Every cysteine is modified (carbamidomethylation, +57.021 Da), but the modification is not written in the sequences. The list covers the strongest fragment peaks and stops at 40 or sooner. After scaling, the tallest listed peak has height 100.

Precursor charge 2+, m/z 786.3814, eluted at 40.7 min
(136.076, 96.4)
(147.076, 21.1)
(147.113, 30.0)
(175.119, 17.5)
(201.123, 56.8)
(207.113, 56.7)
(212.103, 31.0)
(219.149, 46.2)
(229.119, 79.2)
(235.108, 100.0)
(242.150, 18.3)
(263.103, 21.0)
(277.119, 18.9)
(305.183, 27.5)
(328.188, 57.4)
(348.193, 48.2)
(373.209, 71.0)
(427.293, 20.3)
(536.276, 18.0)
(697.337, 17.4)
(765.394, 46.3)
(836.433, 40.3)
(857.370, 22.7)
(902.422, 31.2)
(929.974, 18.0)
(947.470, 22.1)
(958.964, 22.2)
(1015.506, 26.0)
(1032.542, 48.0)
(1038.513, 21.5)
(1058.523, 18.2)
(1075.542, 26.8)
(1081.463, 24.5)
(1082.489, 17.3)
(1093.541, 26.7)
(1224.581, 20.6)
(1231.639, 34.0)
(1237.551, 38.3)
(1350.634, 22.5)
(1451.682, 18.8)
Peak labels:
m/z 147.113: y1
m/z 305.183: y3
m/z 765.394: y8
m/z 836.433: y9
m/z 1093.541: y11
m/z 1224.581: y12
m/z 235.108: b2
m/z 348.193: b3
m/z 947.470: y10-NH3
m/z 1350.634: b13-H2O
m/z 207.113: a2
Call: SFLMEQAGGQAFTGK (prob. 0.99)
Chemical formula: C69H106N18O22S
Error: +2.1 ppm
Matched intensity: 32%
Precursor neutral mass: 1570.748 Da
Stretches of unproven order: S1-F2, E5-Q6, G8-F12, T13-G14

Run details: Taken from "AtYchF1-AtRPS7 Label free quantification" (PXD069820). The biological material was derived from Arabidopsis thaliana. Recorded for this sample: material: whole seedlings; time: 11 days old. The sample was digested using trypsin. Tandem mass spectra were obtained on Orbitrap Fusion Lumos by means of HCD fragmentation.